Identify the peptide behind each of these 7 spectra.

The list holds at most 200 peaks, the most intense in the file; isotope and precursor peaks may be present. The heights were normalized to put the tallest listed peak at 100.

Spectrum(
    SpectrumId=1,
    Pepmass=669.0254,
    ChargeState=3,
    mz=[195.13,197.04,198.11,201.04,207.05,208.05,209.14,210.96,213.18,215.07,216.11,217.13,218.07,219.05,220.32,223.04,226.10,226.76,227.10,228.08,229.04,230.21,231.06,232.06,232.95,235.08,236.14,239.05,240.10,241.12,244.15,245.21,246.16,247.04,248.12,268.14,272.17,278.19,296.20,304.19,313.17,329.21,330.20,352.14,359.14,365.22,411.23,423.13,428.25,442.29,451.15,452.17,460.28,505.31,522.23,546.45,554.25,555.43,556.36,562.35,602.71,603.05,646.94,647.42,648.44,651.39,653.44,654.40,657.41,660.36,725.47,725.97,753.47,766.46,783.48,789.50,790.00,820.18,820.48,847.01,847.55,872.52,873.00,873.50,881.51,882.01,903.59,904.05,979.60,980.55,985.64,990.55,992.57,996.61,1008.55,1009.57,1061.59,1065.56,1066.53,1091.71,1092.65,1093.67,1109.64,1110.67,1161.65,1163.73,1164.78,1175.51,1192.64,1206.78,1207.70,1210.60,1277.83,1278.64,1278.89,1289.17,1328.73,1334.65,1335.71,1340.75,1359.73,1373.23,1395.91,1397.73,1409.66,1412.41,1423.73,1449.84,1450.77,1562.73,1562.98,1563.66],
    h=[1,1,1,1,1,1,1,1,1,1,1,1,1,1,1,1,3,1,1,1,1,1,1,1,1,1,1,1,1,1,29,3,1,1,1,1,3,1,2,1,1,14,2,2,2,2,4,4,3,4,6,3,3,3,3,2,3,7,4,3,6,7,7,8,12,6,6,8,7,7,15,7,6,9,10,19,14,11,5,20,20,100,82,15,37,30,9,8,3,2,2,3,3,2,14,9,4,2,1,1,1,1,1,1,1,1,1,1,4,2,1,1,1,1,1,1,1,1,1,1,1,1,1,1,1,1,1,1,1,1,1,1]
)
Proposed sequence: QALDQDVLILADTHLDPK
Estimated confidence: probable
Other contenders: none close
Chemical formula: C88H145N23O30 | Precursor neutral mass: 2004.054 Da | Residues the ladder does not order: Q1-A2, D6-I9, A11-D12, T13-L15, P17-K18
Annotated peaks:
  244.15 y2
  359.14 y3
  505.31 y9++
  725.47 y13++
  789.50 y14++
  847.01 y15++
  903.59 y16++
  602.71 y16+++
  428.25 b4
  555.43 b10++
  648.44 b12++
  881.51 b16++
  226.10 y2-H2O
  992.57 y9-NH3
  411.23 b4-NH3
  653.44 b6-H2O
  654.40 b6-NH3
  753.47 b7-NH3
  979.60 b9-NH3
  546.45 b10-H2O++
  872.52 b16-H2O++
  980.55 b9-NH3 isotope

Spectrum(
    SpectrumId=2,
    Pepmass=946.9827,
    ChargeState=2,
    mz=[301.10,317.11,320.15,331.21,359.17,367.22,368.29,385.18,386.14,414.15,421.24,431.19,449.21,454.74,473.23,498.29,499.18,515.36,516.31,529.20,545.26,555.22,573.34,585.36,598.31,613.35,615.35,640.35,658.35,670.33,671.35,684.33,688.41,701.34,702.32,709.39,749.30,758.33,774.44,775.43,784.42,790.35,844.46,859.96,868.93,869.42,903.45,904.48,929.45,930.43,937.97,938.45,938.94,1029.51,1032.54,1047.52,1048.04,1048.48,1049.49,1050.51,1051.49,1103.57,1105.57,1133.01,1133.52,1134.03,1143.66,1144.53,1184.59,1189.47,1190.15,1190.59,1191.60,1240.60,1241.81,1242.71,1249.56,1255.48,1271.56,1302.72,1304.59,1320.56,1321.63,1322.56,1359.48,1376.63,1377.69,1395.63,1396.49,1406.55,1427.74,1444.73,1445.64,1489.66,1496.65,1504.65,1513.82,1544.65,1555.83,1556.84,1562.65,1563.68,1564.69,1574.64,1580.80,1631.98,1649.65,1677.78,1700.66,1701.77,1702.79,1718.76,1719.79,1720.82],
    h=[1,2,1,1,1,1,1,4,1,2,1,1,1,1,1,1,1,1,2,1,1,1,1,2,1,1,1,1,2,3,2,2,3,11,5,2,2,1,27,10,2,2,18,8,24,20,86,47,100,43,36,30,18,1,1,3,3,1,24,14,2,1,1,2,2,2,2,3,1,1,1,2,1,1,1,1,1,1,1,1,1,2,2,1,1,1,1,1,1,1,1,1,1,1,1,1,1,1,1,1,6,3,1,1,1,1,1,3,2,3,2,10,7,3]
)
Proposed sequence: YRELFPQDAAELERR
Estimated confidence: probable
Other contenders: none close
Chemical formula: C83H129N25O26 | Precursor neutral mass: 1891.951 Da | Residues the ladder does not order: Y1-D8, L12-E13
Annotated peaks:
  702.32 y5
  844.46 y7
  1049.49 b8
  1320.56 b11
  1562.65 b13
  1718.76 b14
  859.96 b14++
  684.33 y5-H2O
  1701.77 b14-NH3
  937.97 precursor-H2O++
  1050.51 b8 isotope
  1321.63 b11 isotope
  1563.68 b13 isotope
  1702.79 b14-NH3 isotope
  1719.79 b14 isotope

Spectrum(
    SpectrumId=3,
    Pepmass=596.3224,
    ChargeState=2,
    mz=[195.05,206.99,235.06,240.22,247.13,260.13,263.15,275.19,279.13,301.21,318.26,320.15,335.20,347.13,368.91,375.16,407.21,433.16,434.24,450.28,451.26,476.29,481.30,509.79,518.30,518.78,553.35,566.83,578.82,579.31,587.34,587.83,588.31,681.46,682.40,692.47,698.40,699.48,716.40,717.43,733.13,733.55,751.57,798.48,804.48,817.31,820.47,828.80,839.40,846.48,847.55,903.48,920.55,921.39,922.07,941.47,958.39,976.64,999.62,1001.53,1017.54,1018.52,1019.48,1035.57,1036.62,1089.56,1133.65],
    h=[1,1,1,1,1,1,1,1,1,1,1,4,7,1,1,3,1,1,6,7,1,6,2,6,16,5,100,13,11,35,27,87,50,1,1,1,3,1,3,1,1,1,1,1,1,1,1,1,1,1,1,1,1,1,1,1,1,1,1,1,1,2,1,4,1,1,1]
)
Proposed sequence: RYREQLGNR
Estimated confidence: secure
Other contenders: none close
Chemical formula: C49H82N20O15 | Precursor neutral mass: 1190.630 Da | Residues the ladder does not order: E4-R9
Annotated peaks:
  1035.57 y8
  518.30 y8++
  320.15 b2
  476.29 b3
  698.40 y6-H2O
  699.48 y6-H2O isotope
  1036.62 y8 isotope

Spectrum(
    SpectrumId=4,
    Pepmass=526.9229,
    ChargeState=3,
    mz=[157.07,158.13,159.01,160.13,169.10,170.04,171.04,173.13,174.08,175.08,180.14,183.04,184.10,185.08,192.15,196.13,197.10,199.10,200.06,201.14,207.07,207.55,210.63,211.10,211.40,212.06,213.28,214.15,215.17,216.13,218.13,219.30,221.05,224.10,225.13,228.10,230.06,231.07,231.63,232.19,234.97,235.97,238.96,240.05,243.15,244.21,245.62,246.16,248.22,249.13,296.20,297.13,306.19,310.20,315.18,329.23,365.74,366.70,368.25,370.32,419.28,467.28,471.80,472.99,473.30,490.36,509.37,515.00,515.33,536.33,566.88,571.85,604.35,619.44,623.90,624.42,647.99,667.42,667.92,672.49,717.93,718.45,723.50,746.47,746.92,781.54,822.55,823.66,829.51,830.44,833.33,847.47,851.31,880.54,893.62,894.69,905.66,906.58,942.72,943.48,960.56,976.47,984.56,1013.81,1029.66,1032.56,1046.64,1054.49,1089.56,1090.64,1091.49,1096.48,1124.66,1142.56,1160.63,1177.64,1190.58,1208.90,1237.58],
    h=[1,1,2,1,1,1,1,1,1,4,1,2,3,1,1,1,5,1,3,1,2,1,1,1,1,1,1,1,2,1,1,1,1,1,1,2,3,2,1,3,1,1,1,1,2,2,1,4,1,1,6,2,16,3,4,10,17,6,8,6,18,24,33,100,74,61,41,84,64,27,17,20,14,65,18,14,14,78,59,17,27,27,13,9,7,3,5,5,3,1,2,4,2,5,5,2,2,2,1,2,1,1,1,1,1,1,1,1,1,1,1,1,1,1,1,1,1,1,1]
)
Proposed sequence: SGTSNDRELEALMR
Estimated confidence: secure
Other contenders: none close
Chemical formula: C62H107N21O25S | Precursor neutral mass: 1577.747 Da | Residues the ladder does not order: none
Annotated peaks:
  175.08 y1
  306.19 y2
  419.28 y3
  490.36 y4
  619.44 y5
  310.20 y5++
  509.37 y8++
  566.88 y9++
  623.90 y10++
  667.42 y11++
  717.93 y12++
  746.47 y13++
  246.16 b3
  718.45 b7
  847.47 b8
  228.10 b3-H2O
  315.18 b4-H2O
  829.51 b8-H2O
  943.48 b9-NH3
  471.80 b9-H2O++
  536.33 b10-H2O++
  571.85 b11-H2O++
  830.44 b8-H2O isotope

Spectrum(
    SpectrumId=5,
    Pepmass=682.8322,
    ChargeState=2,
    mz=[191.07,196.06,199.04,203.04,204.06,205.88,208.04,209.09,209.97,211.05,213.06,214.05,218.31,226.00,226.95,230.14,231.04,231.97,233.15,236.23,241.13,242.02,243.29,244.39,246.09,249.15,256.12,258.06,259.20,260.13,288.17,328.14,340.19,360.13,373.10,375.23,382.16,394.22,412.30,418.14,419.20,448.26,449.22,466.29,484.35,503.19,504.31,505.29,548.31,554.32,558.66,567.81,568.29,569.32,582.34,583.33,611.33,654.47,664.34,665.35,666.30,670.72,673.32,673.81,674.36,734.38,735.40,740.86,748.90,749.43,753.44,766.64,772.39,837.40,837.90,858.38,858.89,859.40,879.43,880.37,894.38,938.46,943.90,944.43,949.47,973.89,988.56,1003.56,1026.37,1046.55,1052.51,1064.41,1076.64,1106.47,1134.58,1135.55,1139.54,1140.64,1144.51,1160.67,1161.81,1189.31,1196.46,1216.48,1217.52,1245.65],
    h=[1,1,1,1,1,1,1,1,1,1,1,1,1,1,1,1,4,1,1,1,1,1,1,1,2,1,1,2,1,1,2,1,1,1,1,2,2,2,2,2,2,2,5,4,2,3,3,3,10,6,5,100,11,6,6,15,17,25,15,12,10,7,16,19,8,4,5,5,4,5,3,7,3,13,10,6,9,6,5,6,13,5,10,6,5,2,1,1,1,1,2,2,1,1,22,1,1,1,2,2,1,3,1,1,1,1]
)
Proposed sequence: TEPEAFSLDDLK
Estimated confidence: probable
Other contenders: none close
Chemical formula: C60H93N13O23 | Precursor neutral mass: 1363.650 Da | Residues the ladder does not order: T1-E2, P3-A5, F6-D9, D10-K12
Annotated peaks:
  375.23 y3
  837.40 y7
  1134.58 y10
  567.81 y10++
  231.04 b2
  673.32 y6-NH3
  734.38 a7
  673.81 precursor-H2O++
  1135.55 y10 isotope

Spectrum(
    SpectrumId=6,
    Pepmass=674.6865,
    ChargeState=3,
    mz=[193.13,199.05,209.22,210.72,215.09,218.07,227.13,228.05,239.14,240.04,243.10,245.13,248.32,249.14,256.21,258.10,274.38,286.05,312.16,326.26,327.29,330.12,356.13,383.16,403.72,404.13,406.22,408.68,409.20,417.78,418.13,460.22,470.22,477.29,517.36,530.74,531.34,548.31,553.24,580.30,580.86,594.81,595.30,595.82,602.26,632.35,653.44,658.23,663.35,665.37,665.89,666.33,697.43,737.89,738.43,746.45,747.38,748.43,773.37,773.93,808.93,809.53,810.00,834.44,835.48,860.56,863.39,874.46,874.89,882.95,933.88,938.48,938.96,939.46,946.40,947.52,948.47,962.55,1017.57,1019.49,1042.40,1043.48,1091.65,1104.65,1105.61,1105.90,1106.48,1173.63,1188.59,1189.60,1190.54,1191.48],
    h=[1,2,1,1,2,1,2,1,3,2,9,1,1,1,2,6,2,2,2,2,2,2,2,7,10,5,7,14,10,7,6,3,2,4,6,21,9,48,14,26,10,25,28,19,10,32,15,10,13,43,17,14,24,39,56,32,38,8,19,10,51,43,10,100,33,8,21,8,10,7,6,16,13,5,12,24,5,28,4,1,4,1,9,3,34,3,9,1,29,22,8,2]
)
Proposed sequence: RVPAATTHPEVSIDAAMQK
Estimated confidence: secure
Other contenders: none close
Chemical formula: C86H144N26O28S | Precursor neutral mass: 2021.038 Da | Residues the ladder does not order: R1-V2, P3-T7, S12-I13
Annotated peaks:
  548.31 y5
  663.35 y6
  863.39 y8
  962.55 y9
  1091.65 y10
  1188.59 y11
  594.81 y11++
  256.21 b2
  697.43 b7
  834.44 b8
  417.78 b8++
  530.74 b10++
  580.30 b11++
  737.89 b14++
  773.37 b15++
  808.93 b16++
  874.46 b17++
  938.48 b18++
  258.10 y2-NH3
  460.22 y4-NH3
  1189.60 y11 isotope

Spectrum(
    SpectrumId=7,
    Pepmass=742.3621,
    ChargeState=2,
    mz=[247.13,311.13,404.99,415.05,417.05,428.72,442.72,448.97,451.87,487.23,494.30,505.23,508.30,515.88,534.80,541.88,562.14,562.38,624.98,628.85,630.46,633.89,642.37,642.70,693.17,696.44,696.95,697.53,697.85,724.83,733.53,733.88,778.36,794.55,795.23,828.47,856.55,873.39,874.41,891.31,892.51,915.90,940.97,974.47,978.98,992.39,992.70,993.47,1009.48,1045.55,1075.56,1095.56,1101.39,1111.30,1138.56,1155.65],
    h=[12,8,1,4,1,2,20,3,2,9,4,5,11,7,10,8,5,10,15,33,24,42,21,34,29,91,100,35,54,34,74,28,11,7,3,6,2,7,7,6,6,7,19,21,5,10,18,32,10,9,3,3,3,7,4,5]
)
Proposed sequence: AEQYTNSQGTTRK
Estimated confidence: secure
Other contenders: none close
Chemical formula: C60H98N20O24 | Precursor neutral mass: 1482.710 Da | Residues the ladder does not order: A1-E2, N6-S7, T10-K13
Annotated peaks:
  505.23 y4
  562.38 y5
  891.31 y8
  992.70 y9
  1155.65 y10
  642.70 y11++
  794.55 b7
  487.23 y4-H2O
  873.39 y8-H2O
  974.47 y9-H2O
  1138.56 y10-NH3
  311.13 b3-H2O
  733.53 precursor-H2O++

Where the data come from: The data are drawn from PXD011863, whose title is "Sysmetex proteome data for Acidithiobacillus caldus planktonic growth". Source organism: Acidithiobacillus caldus. Digestion enzyme: trypsin. MS used: LTQ Orbitrap Elite. Fragment tolerance: 0.5 m/z.